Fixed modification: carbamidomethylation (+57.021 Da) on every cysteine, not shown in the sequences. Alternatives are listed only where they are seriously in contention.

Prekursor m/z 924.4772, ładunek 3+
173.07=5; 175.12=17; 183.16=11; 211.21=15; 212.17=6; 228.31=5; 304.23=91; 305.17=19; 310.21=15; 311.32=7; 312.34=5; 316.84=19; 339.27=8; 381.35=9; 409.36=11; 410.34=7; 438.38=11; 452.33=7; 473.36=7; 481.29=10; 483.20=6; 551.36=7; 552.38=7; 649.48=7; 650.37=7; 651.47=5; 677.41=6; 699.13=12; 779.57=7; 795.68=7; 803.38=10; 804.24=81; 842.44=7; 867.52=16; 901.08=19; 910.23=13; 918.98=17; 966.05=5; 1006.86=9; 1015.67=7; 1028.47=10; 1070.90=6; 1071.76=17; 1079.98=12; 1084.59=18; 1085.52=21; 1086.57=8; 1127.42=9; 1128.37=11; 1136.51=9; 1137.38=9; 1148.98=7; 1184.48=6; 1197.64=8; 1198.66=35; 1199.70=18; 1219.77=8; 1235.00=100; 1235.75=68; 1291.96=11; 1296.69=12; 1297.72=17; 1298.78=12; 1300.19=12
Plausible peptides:
1. ATGSALIEVSERPGVTIETVERGDER	good, 90%
PTMs: none
Formula: C115H195N35O44
Mass error: +0.0 ppm
Matched intensity: 34%
Protein: FeS assembly protein SufD (MSMEI_3044, I7FLB0)
Location: 67-92
Organism: Mycolicibacterium smegmatis
Neutral mass: 2770.410 Da
Assigned peaks:
- b24++, 1235.00
- y2, 304.23
- y5++, 316.84
- y25+++, 901.08
- y1, 175.12
- y24++, 1300.19
- y19++, 1079.98
- y8++, 481.29
- y20++, 1136.51
- y6++, 381.35
- b12-NH3, 1197.64
- y21+++, 795.68
- y14++, 779.57
- a6, 473.36
- b6-H2O, 483.20
- b2, 173.07

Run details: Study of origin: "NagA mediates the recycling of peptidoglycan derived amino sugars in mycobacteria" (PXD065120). Organism(s): Mycolicibacterium smegmatis. Experimental condition: material: whole cells; medium: Middlebrook 7H9; time: mid-exponential phase (OD600 0.8); genotype: wild type. Proteolysis was carried out with trypsin. The instrument in this experiment was Orbitrap Fusion. MS2 resolution: low (0.5 m/z tolerance).